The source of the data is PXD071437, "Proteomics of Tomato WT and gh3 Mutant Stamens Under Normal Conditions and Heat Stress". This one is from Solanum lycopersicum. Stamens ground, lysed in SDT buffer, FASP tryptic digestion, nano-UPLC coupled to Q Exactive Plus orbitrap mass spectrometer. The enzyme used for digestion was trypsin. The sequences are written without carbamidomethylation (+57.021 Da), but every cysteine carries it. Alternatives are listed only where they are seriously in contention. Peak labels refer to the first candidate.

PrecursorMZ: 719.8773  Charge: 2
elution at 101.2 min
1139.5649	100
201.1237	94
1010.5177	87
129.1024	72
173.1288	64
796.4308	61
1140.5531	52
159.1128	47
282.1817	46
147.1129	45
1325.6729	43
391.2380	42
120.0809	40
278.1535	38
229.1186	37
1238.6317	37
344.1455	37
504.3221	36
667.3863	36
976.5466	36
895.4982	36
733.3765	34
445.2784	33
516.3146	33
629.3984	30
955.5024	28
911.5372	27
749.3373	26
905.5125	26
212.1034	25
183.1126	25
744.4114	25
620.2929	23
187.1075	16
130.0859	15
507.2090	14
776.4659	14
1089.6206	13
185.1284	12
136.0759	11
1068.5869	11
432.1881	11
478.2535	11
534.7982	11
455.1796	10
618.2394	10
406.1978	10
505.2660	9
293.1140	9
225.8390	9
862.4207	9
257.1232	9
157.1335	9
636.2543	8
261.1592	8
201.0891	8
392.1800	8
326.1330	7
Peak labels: y(1) +K (147.1129); y(2) +M (278.1535); y(3) +L (391.2380); y(4) +L (504.3221); y(5) +Y (667.3863); y(6) +E (796.4308); y(7) +V (895.4982); y(8) +D (1010.5177); y(9) +E (1139.5649); y(10) +V (1238.6317); y(11) +S (1325.6729); b(2) +LS (201.1237); y(1)-H2O (129.1024); y(1)-NH3 (130.0859); b(2)-H2O (183.1126); b(3)-H2O (282.1817); a(2) (173.1288); internal-SV-CO (159.1128); internal-SV (187.1075); internal-VE (229.1186); internal-EY (293.1140); internal-VED-H2O (326.1330); internal-VED (344.1455); internal-VEY (392.1800); internal-EYL (406.1978); internal-VEYL (505.2660); internal-DVEY (507.2090); imm(Y) (136.0759)
Best hit: LSVEDVEYLLMK, almost certain, 99%
Modified residues: none; Formula: C65H107N13O21S; Precursor mass error: -1.7 ppm; Precursor neutral mass: 1437.740 Da; Order taken from the database: none